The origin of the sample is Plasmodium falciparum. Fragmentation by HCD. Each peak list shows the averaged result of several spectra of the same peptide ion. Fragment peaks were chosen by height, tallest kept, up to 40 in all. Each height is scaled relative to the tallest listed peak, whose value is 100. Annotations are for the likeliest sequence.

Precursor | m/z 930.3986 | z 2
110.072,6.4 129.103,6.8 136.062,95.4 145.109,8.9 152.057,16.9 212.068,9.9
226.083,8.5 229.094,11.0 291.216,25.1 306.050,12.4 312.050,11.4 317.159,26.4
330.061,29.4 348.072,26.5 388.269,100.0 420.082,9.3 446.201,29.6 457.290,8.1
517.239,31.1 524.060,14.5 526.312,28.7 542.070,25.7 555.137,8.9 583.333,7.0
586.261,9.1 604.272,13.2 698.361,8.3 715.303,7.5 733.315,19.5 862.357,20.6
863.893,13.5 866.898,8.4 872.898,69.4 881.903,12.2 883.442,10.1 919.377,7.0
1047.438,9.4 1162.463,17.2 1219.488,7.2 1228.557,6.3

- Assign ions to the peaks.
  291.22 = y1 +K(+144.10), 388.27 = y2 +P, 317.16 = b2 +(+144.10)-GD, 446.20 = b3 +E, 517.24 = b4 +A, 604.27 = b5 +S, 733.32 = b6 +E, 862.36 = b7 +E, 919.38 = b8 +G, 1047.44 = b9 +Q, 457.29 = y3-H3PO4, 586.26 = b5-H2O, 715.30 = b6-H2O, 145.11 = intact tag

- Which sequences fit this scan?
  (+144.10)-GDEASEEGQNGSS(+79.97)PK(+144.10) (0.95)

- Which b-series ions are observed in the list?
  b2, b3, b4, b5, b6, b7, b8 and b9.

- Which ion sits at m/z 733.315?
  The annotation at m/z 733.315 is b6, which stands for the first 6 residues (GDEASE), charge 1+.

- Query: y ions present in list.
  y1 and y2.